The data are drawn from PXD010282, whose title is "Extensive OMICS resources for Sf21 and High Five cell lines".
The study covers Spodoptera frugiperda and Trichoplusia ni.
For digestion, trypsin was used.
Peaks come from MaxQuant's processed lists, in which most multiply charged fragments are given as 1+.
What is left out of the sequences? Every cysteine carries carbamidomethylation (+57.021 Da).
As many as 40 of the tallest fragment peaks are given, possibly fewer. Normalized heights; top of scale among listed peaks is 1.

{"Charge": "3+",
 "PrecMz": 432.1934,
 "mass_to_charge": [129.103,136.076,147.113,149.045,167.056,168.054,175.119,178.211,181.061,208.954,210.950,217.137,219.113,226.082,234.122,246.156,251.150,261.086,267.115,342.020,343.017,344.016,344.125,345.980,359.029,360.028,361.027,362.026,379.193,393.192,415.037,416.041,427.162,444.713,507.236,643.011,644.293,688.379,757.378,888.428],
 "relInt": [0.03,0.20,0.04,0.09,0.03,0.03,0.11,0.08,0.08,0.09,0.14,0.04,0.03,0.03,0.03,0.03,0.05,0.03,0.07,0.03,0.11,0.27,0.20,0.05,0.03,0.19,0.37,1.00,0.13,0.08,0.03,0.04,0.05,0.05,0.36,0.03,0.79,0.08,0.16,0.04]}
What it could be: {"ENYMLHNSMR": 0.99}
Calculated monoisotopic mass: 1293.5594 Da
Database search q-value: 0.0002
Source protein: Polypeptide N-acetylgalactosaminyltransferase (LOC113493984, A0A7E5VHR5)
Marked peaks:
136.076  imm Y
175.119  y1
226.082  b2-H2O
379.193  y6++
393.192  y3
444.713  y7++
507.236  y4
644.293  y5
757.378  y6
888.428  y7